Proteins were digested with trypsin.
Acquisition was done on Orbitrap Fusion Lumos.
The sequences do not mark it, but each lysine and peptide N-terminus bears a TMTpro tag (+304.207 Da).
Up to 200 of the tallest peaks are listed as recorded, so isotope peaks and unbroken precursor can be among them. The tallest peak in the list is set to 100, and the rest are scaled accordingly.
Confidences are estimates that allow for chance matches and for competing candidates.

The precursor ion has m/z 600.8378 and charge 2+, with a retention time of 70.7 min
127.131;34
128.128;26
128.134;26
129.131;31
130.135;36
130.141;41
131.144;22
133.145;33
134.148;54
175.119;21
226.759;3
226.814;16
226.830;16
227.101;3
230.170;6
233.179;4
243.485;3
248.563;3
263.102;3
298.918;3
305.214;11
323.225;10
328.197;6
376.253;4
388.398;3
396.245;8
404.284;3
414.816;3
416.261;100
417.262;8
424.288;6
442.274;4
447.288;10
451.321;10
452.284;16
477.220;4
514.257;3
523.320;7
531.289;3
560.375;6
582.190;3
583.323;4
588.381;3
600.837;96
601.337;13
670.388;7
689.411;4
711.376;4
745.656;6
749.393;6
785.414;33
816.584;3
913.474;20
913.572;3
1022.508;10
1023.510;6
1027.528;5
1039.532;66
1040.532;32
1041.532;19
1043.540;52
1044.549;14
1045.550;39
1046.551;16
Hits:
1. FAFN[Deamidated]AGIR, 0.99
Mods: deamidation on N4
Elemental formula: C50[13C]7H86N12[15N]2O14
Error: -1.1 ppm
Matched intensity: 62%
Bonds covered: 6 of 7
Residues whose order the peaks leave open: A5-G6
Peak assignments: y1 at 175.119 | y4 at 416.261 | y5 at 531.289 | y7 at 749.393 | b1 at 452.284 | b2 at 523.320 | b3 at 670.388 | b4 at 785.414 | b6 at 913.474 | y3-NH3 at 328.197 | y5-NH3 at 514.257 | a1 at 424.288 | precursor 2+ at 600.837 | int(FN[Deamidated]) at 263.102 | tag ion at 305.214 | tag reporter at 127.131 | tag reporter at 128.128 | tag reporter at 128.134 | tag reporter at 129.131 | tag reporter at 130.135 | tag reporter at 130.141 | tag reporter at 131.144 | tag reporter at 133.145 | tag reporter at 134.148 | y4 iso1 at 417.262 | precursor 2+ iso1 at 601.337